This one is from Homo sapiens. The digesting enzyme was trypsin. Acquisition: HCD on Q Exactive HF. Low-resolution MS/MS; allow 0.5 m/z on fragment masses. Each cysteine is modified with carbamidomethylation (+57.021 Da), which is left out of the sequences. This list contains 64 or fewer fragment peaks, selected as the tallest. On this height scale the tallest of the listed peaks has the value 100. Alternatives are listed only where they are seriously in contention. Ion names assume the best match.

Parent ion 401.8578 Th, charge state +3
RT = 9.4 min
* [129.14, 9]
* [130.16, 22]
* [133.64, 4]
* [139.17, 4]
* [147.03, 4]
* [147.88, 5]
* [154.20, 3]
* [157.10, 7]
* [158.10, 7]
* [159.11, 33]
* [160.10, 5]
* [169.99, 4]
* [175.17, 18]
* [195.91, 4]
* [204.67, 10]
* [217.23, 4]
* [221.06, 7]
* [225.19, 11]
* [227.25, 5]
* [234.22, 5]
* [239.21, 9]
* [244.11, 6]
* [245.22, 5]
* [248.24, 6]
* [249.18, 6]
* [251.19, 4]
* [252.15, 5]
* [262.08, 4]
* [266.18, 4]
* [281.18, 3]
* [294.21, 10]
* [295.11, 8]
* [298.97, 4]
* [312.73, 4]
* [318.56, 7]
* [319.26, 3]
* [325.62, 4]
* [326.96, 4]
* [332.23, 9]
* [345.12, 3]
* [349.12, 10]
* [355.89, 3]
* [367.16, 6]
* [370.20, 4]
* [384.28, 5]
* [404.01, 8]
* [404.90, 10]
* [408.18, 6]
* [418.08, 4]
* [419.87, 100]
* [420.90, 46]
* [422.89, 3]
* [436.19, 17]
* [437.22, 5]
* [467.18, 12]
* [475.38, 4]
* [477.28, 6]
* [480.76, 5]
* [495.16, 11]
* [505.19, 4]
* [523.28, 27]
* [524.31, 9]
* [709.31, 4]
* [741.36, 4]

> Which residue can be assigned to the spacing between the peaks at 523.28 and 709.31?
The match is tryptophan (W): gap 186.03, residue mass 186.08.

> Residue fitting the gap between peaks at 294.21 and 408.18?
A difference of 113.97 is observed; it matches asparagine (N), residue mass 114.04.

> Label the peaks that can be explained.
y1	175.17
y3	349.12
y4	436.19
y5	523.28
y6	709.31
b2	294.21
b3	408.18
b3++	204.67
b4	495.16
a1	129.14
a2	266.18
a4	467.18
b5-H2O++ or y3-NH3	332.23
imm W	159.11
y4 isotope	437.22

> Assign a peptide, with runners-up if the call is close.
RHNSWSSSSR
Estimated probability: 0.99

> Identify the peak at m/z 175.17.
That peak, m/z 175.17, is y1: the last residue (R), charge 1+.

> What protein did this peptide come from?
Enhancer of mRNA-decapping protein 3 (EDC3, Q96F86), residues 158 to 167.

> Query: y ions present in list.
y1, y3, y4, y5 and y6.

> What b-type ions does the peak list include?
b2, b3 and b4.